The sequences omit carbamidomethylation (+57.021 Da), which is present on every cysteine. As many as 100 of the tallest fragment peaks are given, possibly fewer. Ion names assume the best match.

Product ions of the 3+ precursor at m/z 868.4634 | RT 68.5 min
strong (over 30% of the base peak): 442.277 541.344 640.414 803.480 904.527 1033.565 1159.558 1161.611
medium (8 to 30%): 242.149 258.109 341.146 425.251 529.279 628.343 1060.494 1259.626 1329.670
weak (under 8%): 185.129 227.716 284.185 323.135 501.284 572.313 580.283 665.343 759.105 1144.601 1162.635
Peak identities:
y4: 442.277
y5: 541.344
y6: 640.414
y7: 803.480
y8: 904.527
y9: 1033.565
y10: 1161.611
b6: 529.279
b7: 628.343
b11: 1060.494
b12: 1159.558
b14: 1329.670
y4-NH3: 425.251
y10-NH3: 1144.601
y10-H2O++: 572.313
a6: 501.284
int AL: 185.129
int LQ: 242.149
int QE: 258.109
What it could be: {"GAGPFVVTSEDVVALQETYVVPGLR": 0.99}
Modified residues: none
Precursor error: +1.6 ppm
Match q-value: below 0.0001
Protein: Lipoprotein (MXAN_0822, Q1DE38)

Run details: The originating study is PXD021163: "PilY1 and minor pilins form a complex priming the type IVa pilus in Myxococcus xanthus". Sample from Myxococcus xanthus DK 1622. The sample: strain: DK1622 derivative. enzyme=trypsin. The mass spectrometer was Q Exactive.